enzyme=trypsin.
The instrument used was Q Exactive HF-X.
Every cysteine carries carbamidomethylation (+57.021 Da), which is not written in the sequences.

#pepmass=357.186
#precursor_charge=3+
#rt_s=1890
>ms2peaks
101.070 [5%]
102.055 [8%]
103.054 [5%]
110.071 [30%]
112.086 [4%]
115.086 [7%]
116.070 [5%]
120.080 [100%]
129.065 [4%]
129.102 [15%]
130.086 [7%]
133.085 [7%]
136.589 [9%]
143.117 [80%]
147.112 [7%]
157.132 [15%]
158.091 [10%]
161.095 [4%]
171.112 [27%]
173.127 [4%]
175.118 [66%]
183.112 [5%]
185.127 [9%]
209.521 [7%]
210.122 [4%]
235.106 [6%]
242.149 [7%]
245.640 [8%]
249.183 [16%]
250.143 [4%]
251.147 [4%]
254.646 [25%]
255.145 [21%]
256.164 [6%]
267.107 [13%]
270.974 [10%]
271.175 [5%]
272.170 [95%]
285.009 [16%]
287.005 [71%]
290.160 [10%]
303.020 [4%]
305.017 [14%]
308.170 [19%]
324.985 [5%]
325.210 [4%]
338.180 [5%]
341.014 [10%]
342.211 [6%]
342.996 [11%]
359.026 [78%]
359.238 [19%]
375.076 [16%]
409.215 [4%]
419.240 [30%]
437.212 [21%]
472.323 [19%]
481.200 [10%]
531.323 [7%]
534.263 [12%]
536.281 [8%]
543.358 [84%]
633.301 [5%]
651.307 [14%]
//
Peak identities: imm(F) at 120.080 | y2+ at 272.170 | a2+ at 143.117 | y1+ at 175.118 | y3+ at 419.240 | imm(H) at 110.071 | b2+ at 171.112 | y2-NH3+ at 255.145 | b4+ at 437.212 | b3+ at 308.170 | b6+ at 651.307 | int(HE) at 267.107 | y4+ at 534.263 | b3-H2O+ at 290.160 | y1-NH3+ at 158.091 | int(HEVD) at 481.200 | y2++ at 136.589 | b5+ at 536.281 | imm(E) at 102.055 | b6-H2O+ at 633.301 | int(LH) at 251.147 | imm(R-NH3) at 112.086 | y3++ at 210.122 | a4+ at 409.215
Candidate: GLHEVDFPR
Match confidence: 0.99
Explained intensity: 52%; Bond coverage: 7 of 8; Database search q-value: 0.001; Precursor neutral mass: 1068.536 Da